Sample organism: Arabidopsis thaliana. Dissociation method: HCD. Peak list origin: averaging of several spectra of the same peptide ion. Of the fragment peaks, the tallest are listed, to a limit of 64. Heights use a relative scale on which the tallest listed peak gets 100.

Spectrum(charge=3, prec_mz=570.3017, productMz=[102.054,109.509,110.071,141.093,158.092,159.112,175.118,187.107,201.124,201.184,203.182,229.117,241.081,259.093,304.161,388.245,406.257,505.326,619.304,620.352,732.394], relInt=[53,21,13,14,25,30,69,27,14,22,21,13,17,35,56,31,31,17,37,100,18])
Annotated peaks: [(175.118, "y1+ +R"), (304.161, "y2+ +E"), (619.304, "y5+ +SVE"), (732.394, "y6+ +L"), (406.257, "b1+ +[iTRAQ8plex]-T"), (505.326, "b2+ +V"), (620.352, "b3+ +D"), (158.092, "y1-NH3+"), (159.112, "int(SV-CO)"), (187.107, "int(SV)"), (201.124, "int(LS)"), (229.117, "int(VE)"), (241.081, "int(EE-H2O)"), (259.093, "int(EE)"), (102.054, "immonium E")]
Matches:
1. [iTRAQ8plex]-TVDVEELSVEER, probability 99%
Molecular formula: C65[13C]7H121N18[15N]O28
Calculated mass: 1707.8834 Da
Share of listed intensity explained: 82%
Species: Arabidopsis thaliana